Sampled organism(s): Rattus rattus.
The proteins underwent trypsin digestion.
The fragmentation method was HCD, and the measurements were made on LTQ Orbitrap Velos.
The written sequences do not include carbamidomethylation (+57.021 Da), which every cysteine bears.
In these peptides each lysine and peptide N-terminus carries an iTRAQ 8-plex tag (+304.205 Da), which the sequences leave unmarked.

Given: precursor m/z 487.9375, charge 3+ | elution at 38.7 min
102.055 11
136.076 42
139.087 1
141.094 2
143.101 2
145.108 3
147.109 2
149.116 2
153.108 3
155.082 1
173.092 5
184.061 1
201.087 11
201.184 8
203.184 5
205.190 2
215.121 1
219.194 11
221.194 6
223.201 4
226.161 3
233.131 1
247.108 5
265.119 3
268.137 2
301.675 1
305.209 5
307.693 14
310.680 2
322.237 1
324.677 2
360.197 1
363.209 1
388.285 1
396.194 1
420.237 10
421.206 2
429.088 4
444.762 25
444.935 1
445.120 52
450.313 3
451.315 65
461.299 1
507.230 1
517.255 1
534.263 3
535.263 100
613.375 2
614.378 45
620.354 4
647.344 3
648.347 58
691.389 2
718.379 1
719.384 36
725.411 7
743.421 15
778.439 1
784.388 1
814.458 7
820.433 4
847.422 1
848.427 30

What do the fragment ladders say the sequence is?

With m/z 487.9375 and charge 3+, the precursor has a neutral mass of 1460.791 Da.

y ions in order from the C-terminus, measured from water plus a proton (19.018):
y1 451.315: +432.297 = K(+304.21)
y2 614.378: +163.063 = Y
y3 743.421: +129.043 = E
y4 814.458: +71.037 = A
MH+ exceeds the last y ion by 647.34, corresponding to unidentified residues

With a proton (1.007) as the starting point, the b ladder from the N-terminus reads:
b1 420.237: +419.230 = D with the terminal +304.21
b2 535.263: +115.026 = D
b3 648.347: +113.084 = L/I
b4 719.384: +71.037 = A
b5 848.427: +129.043 = E
From the final b ion to the full peptide (MH+, water subtracted): 595.36 = a gap consistent with K(+304.21) + Y

Calculated mass 1460.797 Da; matched peptide DDIAEYK. The ladders do not distinguish L from I.

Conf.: secure, 99%
Fragment assignments: Imm-E 102.055, Imm-Y 136.076, internal AE-CO 173.092, internal AE 201.087, y1++ 226.161, whole tag 305.209, y2++ 307.693, y3-H2O++ 363.209, b1 420.237, y1 451.315, b2-H2O 517.255, b2 535.263, y2 614.378, a3 620.354, b3 648.347, a4 691.389, b4 719.384, y3-H2O 725.411, y3 743.421, y4 814.458, a5 820.433, b5 848.427